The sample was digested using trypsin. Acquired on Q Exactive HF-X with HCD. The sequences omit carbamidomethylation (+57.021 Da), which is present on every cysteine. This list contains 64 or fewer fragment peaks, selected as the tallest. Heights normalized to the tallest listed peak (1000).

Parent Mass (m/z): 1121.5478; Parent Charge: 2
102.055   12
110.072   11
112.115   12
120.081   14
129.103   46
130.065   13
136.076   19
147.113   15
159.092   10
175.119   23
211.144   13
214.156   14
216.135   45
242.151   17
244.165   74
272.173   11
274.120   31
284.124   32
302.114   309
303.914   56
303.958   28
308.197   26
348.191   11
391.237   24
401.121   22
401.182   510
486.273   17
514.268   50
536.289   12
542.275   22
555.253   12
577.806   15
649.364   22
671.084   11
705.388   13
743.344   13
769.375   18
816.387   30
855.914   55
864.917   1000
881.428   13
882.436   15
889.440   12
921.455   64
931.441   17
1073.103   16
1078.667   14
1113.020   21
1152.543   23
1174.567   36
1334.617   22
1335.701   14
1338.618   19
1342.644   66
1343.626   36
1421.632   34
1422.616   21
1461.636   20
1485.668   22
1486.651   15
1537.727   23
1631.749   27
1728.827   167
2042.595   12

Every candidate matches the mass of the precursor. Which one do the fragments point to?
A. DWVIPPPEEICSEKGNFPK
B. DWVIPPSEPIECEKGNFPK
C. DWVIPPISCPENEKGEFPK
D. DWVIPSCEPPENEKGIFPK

Answer: C
Match counts for b and y ions: 11 for A, 11 for B, 16 for C and 11 for D.

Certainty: firm, 99%
Peak identities: 102.055 [immonium E]; 120.081 [immonium F]; 129.103 [y1-H2O]; 147.113 [y1]; 159.092 [immonium W]; 211.144 [int. IP]; 244.165 [y2]; 274.120 [a2]; 302.114 [b2]; 308.197 [int. IPP]; 391.237 [y3]; 401.182 [b3]; 486.273 [a4]; 514.268 [b4]; 705.388 [y6]; 816.387 [y14^2]; 855.914 [y15-H2O^2]; 864.917 [y15^2]; 921.455 [y16^2]; 931.441 [y8-NH3]; 1113.020 [precursor-NH3^2]; 1174.567 [y10]; 1334.617 [y11]; 1421.632 [y12]; 1537.727 [b13]; 1631.749 [y14]; 1728.827 [y15]